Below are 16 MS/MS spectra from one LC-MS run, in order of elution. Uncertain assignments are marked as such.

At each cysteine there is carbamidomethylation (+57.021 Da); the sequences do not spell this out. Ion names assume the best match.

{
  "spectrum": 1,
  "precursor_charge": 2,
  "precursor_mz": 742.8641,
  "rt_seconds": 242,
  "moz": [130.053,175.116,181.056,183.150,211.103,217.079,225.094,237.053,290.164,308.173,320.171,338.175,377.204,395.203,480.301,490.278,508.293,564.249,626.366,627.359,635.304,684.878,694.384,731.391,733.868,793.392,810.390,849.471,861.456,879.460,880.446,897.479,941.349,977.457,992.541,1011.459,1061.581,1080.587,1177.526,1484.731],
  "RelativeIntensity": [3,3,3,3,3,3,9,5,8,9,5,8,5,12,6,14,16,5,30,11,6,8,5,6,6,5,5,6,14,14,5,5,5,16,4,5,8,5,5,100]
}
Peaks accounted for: 175.116: y1+ | 626.366: y6+ | 977.457: y9+ | 308.173: b3+ | 395.203: b4+ | 508.293: b5+ | 879.460: y9-H3PO4+ | 992.541: y10-H3PO4+ | 290.164: b3-H2O+ | 490.278: b5-H2O+ | 733.868: precursor-H2O++ | 1484.731: precursor+
Peptide call: GIHSLPSS[Phospho]PPLGSR
ID confidence: moderate
Close rivals: GIHSLPS[Phospho]SPPLGSR - very low
Positional isomers that this scan does not fully resolve.
Precursor neutral mass: 1483.714 Da

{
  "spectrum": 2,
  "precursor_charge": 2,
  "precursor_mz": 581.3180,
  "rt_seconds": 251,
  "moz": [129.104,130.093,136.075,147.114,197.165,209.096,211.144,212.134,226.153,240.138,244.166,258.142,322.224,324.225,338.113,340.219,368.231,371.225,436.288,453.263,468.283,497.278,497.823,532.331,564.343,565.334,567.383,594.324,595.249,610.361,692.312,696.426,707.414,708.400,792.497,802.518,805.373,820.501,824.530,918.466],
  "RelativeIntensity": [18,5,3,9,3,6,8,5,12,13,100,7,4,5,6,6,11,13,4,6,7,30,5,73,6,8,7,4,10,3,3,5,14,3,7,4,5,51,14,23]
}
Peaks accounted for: 147.114: y1+ | 244.166: y2+ | 567.383: y5+ | 696.426: y6+ | 824.530: y7+ | 497.823: y9++ | 338.113: b3+ | 595.249: b5+ | 692.312: b6+ | 805.373: b7+ | 918.466: b8+ | 129.104: y1-H2O+ | 340.219: y3-NH3+ | 240.138: b3-H3PO4+ | 368.231: b4-H3PO4+ | 497.278: b5-H3PO4+ | 594.324: b6-H3PO4+ | 707.414: b7-H3PO4+ | 820.501: b8-H3PO4+ | 532.331: precursor-H3PO4++ | 211.144: int. PL | 468.283: int. IKEP
Peptide call: S[Phospho]GIKEPLIPK
ID confidence: very high
Mods: phosphorylation on S1
Mass error: +0.7 ppm
Bond coverage: 8 of 9
Precursor neutral mass: 1160.621 Da
Order taken from the database: G2-I3

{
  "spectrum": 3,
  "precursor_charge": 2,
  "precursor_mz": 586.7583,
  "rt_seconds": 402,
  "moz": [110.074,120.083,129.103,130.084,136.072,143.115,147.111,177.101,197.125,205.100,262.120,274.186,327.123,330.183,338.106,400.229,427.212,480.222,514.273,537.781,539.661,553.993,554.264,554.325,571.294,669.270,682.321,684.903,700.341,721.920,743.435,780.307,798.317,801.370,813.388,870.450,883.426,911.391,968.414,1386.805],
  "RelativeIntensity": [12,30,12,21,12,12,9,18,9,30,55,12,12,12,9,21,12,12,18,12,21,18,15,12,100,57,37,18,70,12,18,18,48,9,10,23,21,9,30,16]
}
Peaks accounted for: 274.186: y2+ | 669.270: y6+ | 798.317: y7+ | 911.391: y8+ | 968.414: y9+ | 205.100: b2+ | 262.120: b3+ | 400.229: y4-H3PO4+ | 514.273: y5-H3PO4+ | 571.294: y6-H3PO4+ | 700.341: y7-H3PO4+ | 780.307: y7-H2O+ | 870.450: y9-H3PO4+ | 177.101: a2+ | 120.083: imm. F
Peptide call: GFGLEGNGS[Phospho]VR
ID confidence: very high
Mods: phosphorylation on S9
Mass error: -0.2 ppm
Bond coverage: 5 of 10
Precursor neutral mass: 1171.502 Da
Order taken from the database: G1-F2, G6-S9, V10-R11

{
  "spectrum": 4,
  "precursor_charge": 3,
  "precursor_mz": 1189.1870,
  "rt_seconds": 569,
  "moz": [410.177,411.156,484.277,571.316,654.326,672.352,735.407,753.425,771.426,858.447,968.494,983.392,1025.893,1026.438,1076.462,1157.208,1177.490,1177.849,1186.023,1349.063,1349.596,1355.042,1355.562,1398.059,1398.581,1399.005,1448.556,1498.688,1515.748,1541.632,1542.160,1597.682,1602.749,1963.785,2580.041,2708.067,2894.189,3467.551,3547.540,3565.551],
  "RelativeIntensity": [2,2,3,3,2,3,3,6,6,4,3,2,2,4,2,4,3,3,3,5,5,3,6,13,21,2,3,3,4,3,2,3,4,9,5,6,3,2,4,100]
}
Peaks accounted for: 1963.785: y17+ | 1025.893: y18++ | 2580.041: y23+ | 2708.067: y25+ | 1398.059: y26++ | 2894.189: y27+ | 1541.632: y29++ | 484.277: b4+ | 571.316: b5+ | 672.352: b6+ | 771.426: b7+ | 858.447: b8+ | 1515.748: b15+ | 1602.749: b16+ | 1349.063: y26-H3PO4++ | 753.425: b7-H2O+ | 968.494: b10-H2O+ | 1498.688: b15-NH3+ | 3565.551: precursor+
Peptide call: LLQESTVSGAADNQTSPSAEDGTCYETSARS[Phospho]PR
ID confidence: low
Close rivals: LLQESTVSGAADNQTSPSAEDGTCYETS[Phospho]ARSPR - very low; LLQESTVSGAADNQTSPSAEDGTCY[Phospho]ETSARSPR - very low; LLQESTVSGAADNQTSPSAEDGTCYET[Phospho]SARSPR - very low
Positional isomers that this scan does not fully resolve.
Precursor neutral mass: 3564.539 Da

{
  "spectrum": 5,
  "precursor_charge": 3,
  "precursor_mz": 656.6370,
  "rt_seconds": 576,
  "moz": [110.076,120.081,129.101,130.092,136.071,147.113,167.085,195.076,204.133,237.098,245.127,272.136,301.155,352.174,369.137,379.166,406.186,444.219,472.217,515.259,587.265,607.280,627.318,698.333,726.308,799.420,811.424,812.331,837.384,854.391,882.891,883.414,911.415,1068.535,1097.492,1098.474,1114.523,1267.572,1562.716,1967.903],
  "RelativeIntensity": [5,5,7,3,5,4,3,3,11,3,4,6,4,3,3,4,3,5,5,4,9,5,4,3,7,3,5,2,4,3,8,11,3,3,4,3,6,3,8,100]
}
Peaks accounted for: 147.113: y1+ | 204.133: y2+ | 854.391: y8+ | 272.136: b2+ | 472.217: b4+ | 1114.523: b9+ | 1562.716: b13+ | 882.891: b15++ | 301.155: y3-H2O+ | 726.308: b6-NH3+ | 1097.492: b9-NH3+ | 444.219: a4+ | 1967.903: precursor+
Peptide call: RDAEDRLEELGYDSDGK
ID confidence: high
Mods: none
Mass error: +1.2 ppm
Bond coverage: 6 of 16
Precursor neutral mass: 1966.889 Da
Order taken from the database: R1-D2, A3-E4, D5-E9, L10-D13, S14-D15

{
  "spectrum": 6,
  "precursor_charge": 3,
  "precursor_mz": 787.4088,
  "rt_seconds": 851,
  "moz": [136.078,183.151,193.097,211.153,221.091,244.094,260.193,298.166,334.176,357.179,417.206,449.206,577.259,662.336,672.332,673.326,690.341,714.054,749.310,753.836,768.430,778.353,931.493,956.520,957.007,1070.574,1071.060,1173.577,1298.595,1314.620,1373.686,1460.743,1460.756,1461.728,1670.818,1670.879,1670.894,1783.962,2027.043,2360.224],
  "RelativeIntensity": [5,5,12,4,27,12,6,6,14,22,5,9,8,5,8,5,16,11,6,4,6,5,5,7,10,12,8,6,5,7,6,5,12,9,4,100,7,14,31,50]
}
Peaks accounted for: 260.193: y2+ | 768.430: y6+ | 931.493: y7+ | 1173.577: y9+ | 1373.686: y11+ | 1460.743: y12+ | 1670.879: y14+ | 1783.962: y15+ | 956.520: y16++ | 2027.043: y17+ | 1070.574: y18++ | 221.091: b2+ | 334.176: b3+ | 449.206: b4+ | 577.259: b5+ | 690.341: b6+ | 672.332: b6-H2O+ | 673.326: b6-NH3+ | 193.097: a2+ | 2360.224: precursor+ | 244.094: int. DQ | 357.179: int. LDQ | 136.078: imm. Y
Peptide call: GYLDQIPISSINQYEHELLK
ID confidence: very high
Mods: none
Mass error: -0.6 ppm
Bond coverage: 11 of 19
Precursor neutral mass: 2359.205 Da
Order taken from the database: G1-Y2, P7-I8, S10-I11, N12-Q13, E15-L18, L19-K20

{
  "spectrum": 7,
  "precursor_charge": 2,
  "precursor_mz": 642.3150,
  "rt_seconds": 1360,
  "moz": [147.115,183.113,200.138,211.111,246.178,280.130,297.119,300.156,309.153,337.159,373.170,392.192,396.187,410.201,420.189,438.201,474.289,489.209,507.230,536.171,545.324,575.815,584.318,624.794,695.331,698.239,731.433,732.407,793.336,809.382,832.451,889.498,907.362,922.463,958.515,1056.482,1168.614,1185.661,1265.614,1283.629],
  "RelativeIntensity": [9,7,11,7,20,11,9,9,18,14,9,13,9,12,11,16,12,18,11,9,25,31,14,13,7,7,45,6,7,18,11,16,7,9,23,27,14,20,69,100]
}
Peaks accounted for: 147.115: y1+ | 246.178: y2+ | 474.289: y4+ | 545.324: y5+ | 731.433: y7+ | 889.498: y9+ | 1056.482: y10+ | 958.515: y10-H3PO4+ | 211.111: b2-NH3+ | 536.171: b5-NH3+ | 907.362: b9-H2O+ | 200.138: a2+ | 300.156: int. ADI | 373.170: int. SVAD
Peptide call: QVS[Phospho]GTSVADIVK
ID confidence: very high
Mods: phosphorylation on S3
Mass error: -1.2 ppm
Bond coverage: 7 of 11
Precursor neutral mass: 1282.615 Da
Order taken from the database: Q1-V2, G4-T5, S6-V7, D9-I10

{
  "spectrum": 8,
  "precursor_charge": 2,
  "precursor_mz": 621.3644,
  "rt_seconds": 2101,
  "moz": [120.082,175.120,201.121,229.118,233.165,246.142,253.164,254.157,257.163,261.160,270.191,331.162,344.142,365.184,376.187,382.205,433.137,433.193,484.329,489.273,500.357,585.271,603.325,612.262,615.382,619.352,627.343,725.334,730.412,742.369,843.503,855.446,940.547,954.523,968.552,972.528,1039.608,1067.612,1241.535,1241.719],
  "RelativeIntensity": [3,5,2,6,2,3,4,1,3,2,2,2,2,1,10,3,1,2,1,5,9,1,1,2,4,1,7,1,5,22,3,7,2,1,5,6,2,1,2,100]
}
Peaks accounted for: 175.120: y1+ | 500.357: y4+ | 615.382: y5+ | 730.412: y6+ | 843.503: y7+ | 972.528: y8+ | 270.191: b2+ | 627.343: b5+ | 742.369: b6+ | 855.446: b7+ | 968.552: b8+ | 1067.612: b9+ | 257.163: y2-NH3+ | 954.523: y8-H2O+ | 253.164: b2-NH3+ | 382.205: b3-NH3+ | 725.334: b6-NH3+ | 940.547: a8+ | 1039.608: a9+ | 1241.719: precursor+
Peptide call: LREIDDLIVR
ID confidence: very high
Mods: none
Mass error: +0.3 ppm
Bond coverage: 8 of 9
Precursor neutral mass: 1240.714 Da
Order taken from the database: L1-R2

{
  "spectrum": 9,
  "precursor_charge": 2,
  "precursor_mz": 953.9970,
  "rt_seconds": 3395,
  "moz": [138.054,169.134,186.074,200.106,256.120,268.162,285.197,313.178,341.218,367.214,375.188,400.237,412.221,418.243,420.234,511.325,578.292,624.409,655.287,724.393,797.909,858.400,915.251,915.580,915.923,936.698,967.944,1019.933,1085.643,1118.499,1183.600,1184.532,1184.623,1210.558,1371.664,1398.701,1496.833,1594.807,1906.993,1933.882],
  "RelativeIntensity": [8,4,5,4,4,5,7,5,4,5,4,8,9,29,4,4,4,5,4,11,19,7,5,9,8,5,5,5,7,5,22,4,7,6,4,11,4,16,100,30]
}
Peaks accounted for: 1183.600: y11+ | 1398.701: y13+ | 1594.807: y15+ | 797.909: y15++ | 200.106: b3+ | 724.393: b8+ | 1496.833: y15-H3PO4+ | 1906.993: precursor+ | 412.221: int. PVSQ
Peptide call: AAGLPVSQPAVLTSSTS[Phospho]LK
ID confidence: very low
Close rivals: AAGLPVSQPAVLTS[Phospho]STSLK - very low; AAGLPVSQPAVLTSS[Phospho]TSLK - very low; AAGLPVSQPAVLT[Phospho]SSTSLK - very low
Positional isomers that this scan does not fully resolve.
Precursor neutral mass: 1905.979 Da

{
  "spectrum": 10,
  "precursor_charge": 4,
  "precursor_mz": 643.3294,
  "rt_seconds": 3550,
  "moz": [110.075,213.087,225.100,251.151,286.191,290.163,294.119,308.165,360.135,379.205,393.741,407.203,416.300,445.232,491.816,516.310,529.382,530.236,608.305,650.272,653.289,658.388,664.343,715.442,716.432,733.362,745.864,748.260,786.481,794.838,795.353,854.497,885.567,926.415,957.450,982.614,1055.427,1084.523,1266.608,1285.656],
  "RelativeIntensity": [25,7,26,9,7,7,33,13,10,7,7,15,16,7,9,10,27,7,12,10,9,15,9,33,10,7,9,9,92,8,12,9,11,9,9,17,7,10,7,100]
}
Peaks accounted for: 416.300: y3+ | 529.382: y4+ | 715.442: y6+ | 786.481: y7+ | 393.741: y7++ | 885.567: y8+ | 982.614: y9+ | 225.100: b2+ | 748.260: b7+ | 1055.427: b10+ | 653.289: b12++ | 794.838: b15++ | 530.236: b15+++ | 286.191: y2-NH3+ | 294.119: b3-H3PO4+ | 407.203: b4-H3PO4+ | 957.450: b10-H3PO4+ | 745.864: b15-H3PO4++ | 213.087: int. PD | 251.151: int. LH | 445.232: int. HGIH
Peptide call: SHS[Phospho]IAGDLHGIHAPDPVAADILRK
ID confidence: high
Close rivals: S[Phospho]HSIAGDLHGIHAPDPVAADILRK - very low
Positional isomers that this scan does not fully resolve.
Mods: phosphorylation on S3
Mass error: +3.2 ppm
Bond coverage: 10 of 23
Precursor neutral mass: 2569.288 Da
Order taken from the database: S1-H2, S3-D7, L8-G10, I11-H12, A13-D15, A19-D20, L22-K24

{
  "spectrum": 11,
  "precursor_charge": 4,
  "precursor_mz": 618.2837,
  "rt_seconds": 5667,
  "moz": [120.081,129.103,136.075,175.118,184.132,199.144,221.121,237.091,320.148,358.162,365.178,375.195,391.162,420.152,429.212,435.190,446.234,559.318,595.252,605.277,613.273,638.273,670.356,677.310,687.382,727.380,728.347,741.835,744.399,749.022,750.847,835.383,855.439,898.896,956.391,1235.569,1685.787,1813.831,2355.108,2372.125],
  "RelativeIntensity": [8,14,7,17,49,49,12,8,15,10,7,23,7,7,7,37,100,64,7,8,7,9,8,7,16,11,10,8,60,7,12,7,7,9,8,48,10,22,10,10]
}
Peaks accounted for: 175.118: y1+ | 375.195: y3+ | 446.234: y4+ | 559.318: y5+ | 687.382: y6+ | 744.399: y7+ | 595.252: b16+++ | 956.391: b17++ | 429.212: y4-NH3+ | 670.356: y6-NH3+ | 727.380: y7-NH3+ | 855.439: y8-NH3+ | 677.310: b13-H3PO4++ | 750.847: b14-H3PO4++ | 1685.787: b16-H3PO4+ | 1813.831: b17-H3PO4+ | 120.081: imm. F
Peptide call: KTSGSGS[Phospho]QHDRETFQGQIAAER
ID confidence: very low
Close rivals: KTSGS[Phospho]GSQHDRETFQGQIAAER - very low; KT[Phospho]SGSGSQHDRETFQGQIAAER - very low; KTS[Phospho]GSGSQHDRETFQGQIAAER - very low
Positional isomers that this scan does not fully resolve.
Precursor neutral mass: 2469.106 Da

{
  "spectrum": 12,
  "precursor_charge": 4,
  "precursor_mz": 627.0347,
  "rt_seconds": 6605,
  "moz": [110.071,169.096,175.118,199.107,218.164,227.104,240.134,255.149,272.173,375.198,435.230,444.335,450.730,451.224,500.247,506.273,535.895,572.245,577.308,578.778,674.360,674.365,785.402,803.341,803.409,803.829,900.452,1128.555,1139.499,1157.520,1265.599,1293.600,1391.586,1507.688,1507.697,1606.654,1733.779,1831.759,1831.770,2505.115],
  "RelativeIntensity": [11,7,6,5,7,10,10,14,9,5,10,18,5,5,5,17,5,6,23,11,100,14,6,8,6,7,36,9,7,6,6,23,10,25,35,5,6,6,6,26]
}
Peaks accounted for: 175.118: y1+ | 272.173: y2+ | 435.230: y3+ | 506.273: y4+ | 577.308: y5+ | 674.360: y6+ | 803.409: y7+ | 900.452: y8+ | 450.730: y8++ | 1391.586: b12+ | 803.341: b14++ | 535.895: b14+++ | 1831.759: b16+ | 255.149: y2-NH3+ | 785.402: y7-H2O+ | 572.245: b6-H3PO4+ | 578.778: b11-H3PO4++ | 1293.600: b12-H3PO4+ | 1507.688: b14-H3PO4+ | 1733.779: b16-H3PO4+ | 2505.115: precursor+ | 169.096: int. PA | 199.107: int. PE-CO | 227.104: int. PE | 240.134: int. PAA | 500.247: int. PAAYP | 110.071: imm. H
Peptide call: DSSRGS[Phospho]GRIEEHVDPEPAAYPR
ID confidence: low
Close rivals: DS[Phospho]SRGSGRIEEHVDPEPAAYPR - very low; DSS[Phospho]RGSGRIEEHVDPEPAAYPR - very low
Positional isomers that this scan does not fully resolve.
Precursor neutral mass: 2504.110 Da

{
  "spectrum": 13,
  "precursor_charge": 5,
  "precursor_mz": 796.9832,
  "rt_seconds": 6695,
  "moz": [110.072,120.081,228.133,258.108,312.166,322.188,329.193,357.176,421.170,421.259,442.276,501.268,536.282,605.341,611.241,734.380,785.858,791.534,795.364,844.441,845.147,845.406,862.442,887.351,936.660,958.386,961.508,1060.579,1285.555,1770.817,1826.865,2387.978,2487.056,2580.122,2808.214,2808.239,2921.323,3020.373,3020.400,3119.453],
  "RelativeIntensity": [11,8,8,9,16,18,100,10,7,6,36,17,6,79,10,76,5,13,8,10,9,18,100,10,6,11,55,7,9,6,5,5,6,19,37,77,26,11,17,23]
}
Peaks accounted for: 329.193: y3+ | 442.276: y4+ | 605.341: y5+ | 734.380: y6+ | 862.442: y7+ | 961.508: y8+ | 1060.579: y9+ | 322.188: b3+ | 421.259: b4+ | 536.282: b5+ | 795.364: b8+ | 2580.122: b26+ | 2808.214: b28+ | 2921.323: b29+ | 3020.373: b30+ | 3119.453: b31+ | 1826.865: b35++ | 312.166: y3-NH3+ | 844.441: y7-H2O+ | 845.406: y7-NH3+ | 228.133: int. VQ | 258.108: int. QE | 357.176: int. VQE | 421.170: int. QEY | 110.072: imm. H | 120.081: imm. F
Peptide call: IAHVDGSDHVNGSAYGNGVAHFDGSDIDIVVQEYIPGR
ID confidence: high
Mods: none
Mass error: +1.8 ppm
Bond coverage: 13 of 37
Precursor neutral mass: 3979.880 Da
Order taken from the database: I1-H3, G6-D8, H9-D26, I27-D28, P36-R38

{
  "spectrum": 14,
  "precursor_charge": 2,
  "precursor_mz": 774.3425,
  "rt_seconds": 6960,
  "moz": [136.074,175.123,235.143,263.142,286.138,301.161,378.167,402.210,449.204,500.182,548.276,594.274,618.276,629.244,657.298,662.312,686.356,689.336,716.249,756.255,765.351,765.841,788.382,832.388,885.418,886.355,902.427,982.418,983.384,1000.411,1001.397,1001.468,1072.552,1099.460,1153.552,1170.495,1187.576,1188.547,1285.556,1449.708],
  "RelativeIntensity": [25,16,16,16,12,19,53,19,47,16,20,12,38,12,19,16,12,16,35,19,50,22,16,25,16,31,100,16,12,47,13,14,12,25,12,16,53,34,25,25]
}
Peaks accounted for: 500.182: y4+ | 716.249: y6+ | 886.355: y8+ | 1000.411: y9+ | 1099.460: y10+ | 1170.495: y11+ | 1285.556: y12+ | 263.142: b2+ | 378.167: b3+ | 449.204: b4+ | 548.276: b5+ | 662.312: b6+ | 301.161: y3-H3PO4+ | 402.210: y4-H3PO4+ | 618.276: y6-H3PO4+ | 788.382: y8-H3PO4+ | 982.418: y9-H2O+ | 983.384: y9-NH3+ | 1072.552: y11-H3PO4+ | 1187.576: y12-H3PO4+ | 902.427: b9-NH3+ | 1188.547: b12-H2O+ | 235.143: a2+ | 765.841: precursor-NH3++ | 286.138: int. VDA | 136.074: imm. Y
Peptide call: YVDAVNGISETGS[Phospho]R
ID confidence: high
Close rivals: YVDAVNGISET[Phospho]GSR - very low
Positional isomers that this scan does not fully resolve.
Mods: phosphorylation on S13
Mass error: +2.6 ppm
Bond coverage: 7 of 13
Precursor neutral mass: 1546.670 Da
Order taken from the database: Y1-V2, G7-I8, S9-E10, T11-R14

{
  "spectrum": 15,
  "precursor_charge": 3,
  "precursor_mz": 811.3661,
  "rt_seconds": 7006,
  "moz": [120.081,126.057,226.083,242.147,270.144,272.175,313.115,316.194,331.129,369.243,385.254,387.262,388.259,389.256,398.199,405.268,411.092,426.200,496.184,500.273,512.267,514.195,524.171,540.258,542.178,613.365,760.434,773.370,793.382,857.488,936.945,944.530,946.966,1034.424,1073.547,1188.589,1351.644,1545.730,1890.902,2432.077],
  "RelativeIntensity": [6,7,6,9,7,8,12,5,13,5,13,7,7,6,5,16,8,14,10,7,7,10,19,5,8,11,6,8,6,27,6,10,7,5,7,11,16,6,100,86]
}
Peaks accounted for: 272.175: y2+ | 385.254: y3+ | 500.273: y4+ | 613.365: y5+ | 760.434: y6+ | 857.488: y7+ | 944.530: y8+ | 1073.547: y9+ | 1188.589: y10+ | 1351.644: y11+ | 1545.730: y13+ | 773.370: y13++ | 1890.902: y16+ | 542.178: b5+ | 936.945: y16-H2O++ | 331.129: b4-H3PO4+ | 411.092: b4-H2O+ | 524.171: b5-H2O+ | 2432.077: precursor+ | 540.258: int. PTFGH | 120.081: imm. F
Peptide call: SS[Phospho]SSIPTFGHYDESPFLDLPR
ID confidence: low
Close rivals: S[Phospho]SSSIPTFGHYDESPFLDLPR - very low; SSS[Phospho]SIPTFGHYDESPFLDLPR - very low
Positional isomers that this scan does not fully resolve.
Precursor neutral mass: 2431.076 Da

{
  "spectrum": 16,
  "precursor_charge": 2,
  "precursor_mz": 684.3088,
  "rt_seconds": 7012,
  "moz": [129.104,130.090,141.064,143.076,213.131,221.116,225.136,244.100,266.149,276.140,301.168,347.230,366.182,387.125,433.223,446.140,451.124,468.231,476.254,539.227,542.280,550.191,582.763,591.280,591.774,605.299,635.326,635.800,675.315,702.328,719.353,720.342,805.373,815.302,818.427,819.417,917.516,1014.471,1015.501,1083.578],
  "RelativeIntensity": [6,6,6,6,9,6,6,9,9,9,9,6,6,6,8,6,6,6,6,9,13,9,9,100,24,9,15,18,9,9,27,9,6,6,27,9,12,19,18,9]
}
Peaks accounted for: 347.230: y3+ | 719.353: y6+ | 818.427: y7+ | 591.280: y10++ | 451.124: b4+ | 550.191: b5+ | 129.104: y1-H2O+ | 702.328: y6-NH3+ | 1083.578: y10-H3PO4+ | 582.763: y10-NH3++ | 635.326: precursor-H3PO4++
Peptide call: ADPS[Phospho]VVNEELSK
ID confidence: high
Mods: phosphorylation on S4
Mass error: +1.0 ppm
Bond coverage: 5 of 11
Precursor neutral mass: 1366.603 Da
Order taken from the database: A1-D2, P3-S4, N7-E9, L10-K12

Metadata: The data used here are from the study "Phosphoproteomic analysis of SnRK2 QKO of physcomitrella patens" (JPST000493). Experimental condition: organism: Physcomitrella patens. Peptides were produced with trypsin as the protease. Mass spectrometer used: TripleTOF 5600.